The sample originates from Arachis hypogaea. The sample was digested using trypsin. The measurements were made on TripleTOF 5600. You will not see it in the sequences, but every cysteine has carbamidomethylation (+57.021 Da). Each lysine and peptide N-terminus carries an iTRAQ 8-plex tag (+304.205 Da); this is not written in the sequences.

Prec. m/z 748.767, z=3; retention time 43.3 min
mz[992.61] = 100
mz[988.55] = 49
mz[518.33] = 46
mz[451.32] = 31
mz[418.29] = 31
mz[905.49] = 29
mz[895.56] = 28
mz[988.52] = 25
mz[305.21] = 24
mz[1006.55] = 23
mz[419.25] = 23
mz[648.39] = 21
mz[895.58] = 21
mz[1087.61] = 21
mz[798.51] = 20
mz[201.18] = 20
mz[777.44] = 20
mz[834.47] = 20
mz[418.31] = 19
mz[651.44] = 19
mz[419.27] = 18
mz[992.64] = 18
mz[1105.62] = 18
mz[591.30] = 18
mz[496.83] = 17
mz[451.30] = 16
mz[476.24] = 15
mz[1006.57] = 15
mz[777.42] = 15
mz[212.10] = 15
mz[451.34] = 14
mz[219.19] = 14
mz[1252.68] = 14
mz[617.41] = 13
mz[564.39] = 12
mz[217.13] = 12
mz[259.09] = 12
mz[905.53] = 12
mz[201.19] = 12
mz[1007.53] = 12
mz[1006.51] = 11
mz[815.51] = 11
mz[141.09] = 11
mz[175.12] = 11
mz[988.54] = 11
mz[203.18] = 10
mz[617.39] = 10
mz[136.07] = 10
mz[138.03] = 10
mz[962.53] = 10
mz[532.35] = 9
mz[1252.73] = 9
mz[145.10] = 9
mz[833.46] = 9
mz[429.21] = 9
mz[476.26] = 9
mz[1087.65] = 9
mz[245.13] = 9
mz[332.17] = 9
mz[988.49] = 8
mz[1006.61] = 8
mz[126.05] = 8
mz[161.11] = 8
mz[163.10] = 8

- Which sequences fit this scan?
  ITEEGATVFPPFSLK 99%

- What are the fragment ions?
  y_1 451.32
y_3 651.44
y_4 798.51
y_5 895.56
y_6 992.61
b_1 418.29
b_3 648.39
b_4 777.42
b_5 834.47
b_6 905.49
b_7 1006.55
b_8 1105.62
b_9 1252.68
b_7-H2O 988.52
b_8-H2O 1087.61
tag ion 305.21

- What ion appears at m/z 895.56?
  m/z 895.56 is assigned as y_5, that is, the last 5 residues (PFSLK), charge 1+.

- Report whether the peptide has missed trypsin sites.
  It has none.